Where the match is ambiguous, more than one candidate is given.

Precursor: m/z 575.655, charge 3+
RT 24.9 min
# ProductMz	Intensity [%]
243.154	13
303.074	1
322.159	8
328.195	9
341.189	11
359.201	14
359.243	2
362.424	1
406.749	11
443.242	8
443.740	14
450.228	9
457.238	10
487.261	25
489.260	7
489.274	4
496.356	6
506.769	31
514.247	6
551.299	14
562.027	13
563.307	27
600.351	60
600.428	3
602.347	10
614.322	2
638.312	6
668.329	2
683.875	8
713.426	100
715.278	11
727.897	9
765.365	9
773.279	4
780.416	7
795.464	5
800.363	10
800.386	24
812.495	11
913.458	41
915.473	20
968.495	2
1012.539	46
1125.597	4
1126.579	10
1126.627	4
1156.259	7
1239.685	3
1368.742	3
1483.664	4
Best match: IDKAADEGLVIIQSPR [99%]
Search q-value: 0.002
Fragment matches: y3-H2O+ (341.189), y3+ (359.201), y7++ (406.749), b9++ (457.238), y4+ (487.261), b10++ (506.769), b11++ (563.307), y5+ (600.351), b6+ (614.322), b13++ (683.875), y6+ (713.426), y7-NH3+ (795.464), b8+ (800.386), y7+ (812.495), b9+ (913.458), b10+ (1012.539), b11+ (1125.597), y13+ (1368.742)

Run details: Species sampled: Nicotiana benthamiana. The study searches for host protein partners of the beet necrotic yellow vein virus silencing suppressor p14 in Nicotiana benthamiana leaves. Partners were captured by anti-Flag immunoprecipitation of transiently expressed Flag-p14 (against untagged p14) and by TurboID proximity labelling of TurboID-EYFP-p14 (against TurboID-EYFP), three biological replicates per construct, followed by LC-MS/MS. Enzymatic digestion was performed using trypsin.